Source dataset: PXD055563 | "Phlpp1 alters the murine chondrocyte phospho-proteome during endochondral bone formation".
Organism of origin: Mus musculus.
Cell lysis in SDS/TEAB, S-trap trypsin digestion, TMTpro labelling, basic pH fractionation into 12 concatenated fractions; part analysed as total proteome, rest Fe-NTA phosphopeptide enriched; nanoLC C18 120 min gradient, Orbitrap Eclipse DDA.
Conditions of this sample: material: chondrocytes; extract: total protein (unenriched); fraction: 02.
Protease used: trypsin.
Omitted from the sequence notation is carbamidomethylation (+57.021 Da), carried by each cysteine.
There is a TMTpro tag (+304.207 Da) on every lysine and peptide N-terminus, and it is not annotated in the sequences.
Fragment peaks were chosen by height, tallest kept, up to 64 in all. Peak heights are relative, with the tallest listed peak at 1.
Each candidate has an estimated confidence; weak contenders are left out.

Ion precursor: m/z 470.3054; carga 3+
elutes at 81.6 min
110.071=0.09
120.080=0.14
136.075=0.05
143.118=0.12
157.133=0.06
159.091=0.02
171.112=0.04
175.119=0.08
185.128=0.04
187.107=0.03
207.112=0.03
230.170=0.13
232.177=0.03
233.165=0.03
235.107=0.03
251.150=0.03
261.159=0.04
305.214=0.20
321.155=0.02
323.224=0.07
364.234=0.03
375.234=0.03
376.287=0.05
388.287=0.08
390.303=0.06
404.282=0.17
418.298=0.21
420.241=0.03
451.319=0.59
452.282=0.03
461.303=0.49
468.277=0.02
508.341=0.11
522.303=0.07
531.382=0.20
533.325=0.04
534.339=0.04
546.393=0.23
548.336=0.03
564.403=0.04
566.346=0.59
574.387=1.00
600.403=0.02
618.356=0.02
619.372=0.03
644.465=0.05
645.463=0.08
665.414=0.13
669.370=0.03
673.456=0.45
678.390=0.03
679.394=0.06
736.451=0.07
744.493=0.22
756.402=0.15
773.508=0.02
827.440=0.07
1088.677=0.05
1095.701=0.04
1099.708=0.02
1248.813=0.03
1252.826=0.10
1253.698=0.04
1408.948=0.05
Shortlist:
* VGLVAVDK, probability 60%
* VGIVAVDK, probability 40%
Marked peaks (first sequence): {"int. GL-CO": 143.118, "int. GL": 171.112, "intact tag": 305.214, "a1": 376.287, "b1": 404.282, "y1": 451.319, "b2": 461.303, "a3": 546.393, "y2-H2O": 548.336, "y2": 566.346, "b3": 574.387, "a4": 645.463, "y3": 665.414, "b4": 673.456, "y4": 736.451, "b5": 744.493}